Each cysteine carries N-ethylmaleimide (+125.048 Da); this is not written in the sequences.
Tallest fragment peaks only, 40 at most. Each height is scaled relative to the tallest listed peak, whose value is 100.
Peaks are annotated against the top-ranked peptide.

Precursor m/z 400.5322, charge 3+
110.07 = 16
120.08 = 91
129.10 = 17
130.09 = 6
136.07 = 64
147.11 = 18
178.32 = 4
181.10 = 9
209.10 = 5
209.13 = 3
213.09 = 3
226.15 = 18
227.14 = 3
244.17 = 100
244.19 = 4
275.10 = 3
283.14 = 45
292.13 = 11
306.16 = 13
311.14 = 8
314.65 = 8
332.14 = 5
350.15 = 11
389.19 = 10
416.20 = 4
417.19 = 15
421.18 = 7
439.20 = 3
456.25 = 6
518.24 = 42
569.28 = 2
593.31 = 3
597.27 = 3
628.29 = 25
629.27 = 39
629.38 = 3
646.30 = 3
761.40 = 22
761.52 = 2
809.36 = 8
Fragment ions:
- y1, 147.11
- y2, 244.17
- y4, 456.25
- y5, 593.31
- y7, 761.40
- b2, 311.14
- b3, 439.20
- y1-H2O, 129.10
- y1-NH3, 130.09
- y2-H2O, 226.15
- y2-NH3, 227.14
- b3-H2O, 421.18
- b4-H2O, 518.24
- a2, 283.14
- AH internal, 209.10
- PD internal, 213.09
- YQ internal, 292.13
- PAH internal, 306.16
- HPD internal, 350.15
- immonium H, 110.07
- immonium F, 120.08
- immonium Y, 136.07
Match: FYQPAHPDPK
Est. probability: 99%
Next best: none in contention
Mass error: -1.9 ppm
Explained intensity: 77%
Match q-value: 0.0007

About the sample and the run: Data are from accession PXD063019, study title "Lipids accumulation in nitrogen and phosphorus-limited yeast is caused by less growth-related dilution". Species in the dataset: Yarrowia lipolytica and Rhodotorula toruloides. Recorded for this sample: strain: IFO0880; material: cells; method: label-free data-dependent acquisition, Orbitrap Fusion Lumos. Protease for the digest: trypsin. Note that fragmentation was by HCD.